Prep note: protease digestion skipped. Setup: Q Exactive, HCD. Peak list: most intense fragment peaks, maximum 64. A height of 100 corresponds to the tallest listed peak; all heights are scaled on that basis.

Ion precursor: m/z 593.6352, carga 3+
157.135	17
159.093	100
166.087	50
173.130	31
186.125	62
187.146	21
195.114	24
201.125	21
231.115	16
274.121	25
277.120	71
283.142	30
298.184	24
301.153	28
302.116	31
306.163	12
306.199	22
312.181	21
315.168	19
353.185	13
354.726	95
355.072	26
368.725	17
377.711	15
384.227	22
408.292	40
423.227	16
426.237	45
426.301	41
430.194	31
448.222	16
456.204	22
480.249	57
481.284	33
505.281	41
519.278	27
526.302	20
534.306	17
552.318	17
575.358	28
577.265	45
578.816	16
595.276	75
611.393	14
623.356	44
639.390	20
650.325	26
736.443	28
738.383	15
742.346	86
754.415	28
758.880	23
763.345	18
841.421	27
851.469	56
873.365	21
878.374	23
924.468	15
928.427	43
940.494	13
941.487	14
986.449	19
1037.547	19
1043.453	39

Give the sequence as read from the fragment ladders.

Taking the precursor at m/z 593.6352 with its charge of 3+, we get a neutral mass of 1777.884 Da.

Start at 19.018 (water plus a proton) and follow the y series from the C-terminus:
y1 166.087: +147.069 = F
y3 423.227: +257.140 = a gap that fits E + K, or R + T (order open)
y4 480.249: +57.022 = G
y5 595.276: +115.027 = D
y6 742.346: +147.070 = F
y7 928.427: +186.081 = W
y8 1043.453: +115.026 = D
Taking the last y ion from MH+ leaves 735.44 = an unresolved gap

The b ions, taken from the N-terminus, build up from a proton (1.007):
b2 195.114: +194.107 = maybe P + P
b4 353.185: +158.071 = a gap that fits A + S, or G + T (order open)
b5 481.284: +128.099 = K
b6 552.318: +71.034 = A
b7 623.356: +71.038 = A
b8 736.443: +113.087 = L/I
b9 851.469: +115.026 = D
b10 1037.547: +186.078 = W

From these steps alone: [194.107][158.071]KAALDWFDG[257.140]F. Read L as L or I.

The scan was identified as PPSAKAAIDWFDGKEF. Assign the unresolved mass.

194.107: PP, 194.106 by calculation
158.071: SA, 158.069 by calculation
257.140: KE, 257.138 by calculation
Its calculated mass is 1777.868 Da, and the precursor gives 1777.884.

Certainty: very strong
Interpreted peaks:
159.09	immonium W
742.35	y6
595.28	y5
277.12	y2-H2O
186.13	int GK
480.25	y4
851.47	b9
166.09	y1
426.24	b9(2+)
577.27	y5-H2O
623.36	b7
928.43	y7
1043.45	y8
481.28	b5
302.12	int DW
430.19	int DGKE
736.44	b8
301.15	int DGK
841.42	y15(2+)
519.28	b10(2+)
650.33	b12(2+)
274.12	int DW-CO
195.11	b2
384.23	int PSAK
456.20	y7-NH3(2+)
312.18	b7(2+)
526.30	int PSAKAA
1037.55	b10
315.17	int GKE
368.73	b8(2+)
552.32	b6
534.31	b6-H2O
448.22	int FDGK
423.23	y3
353.19	b4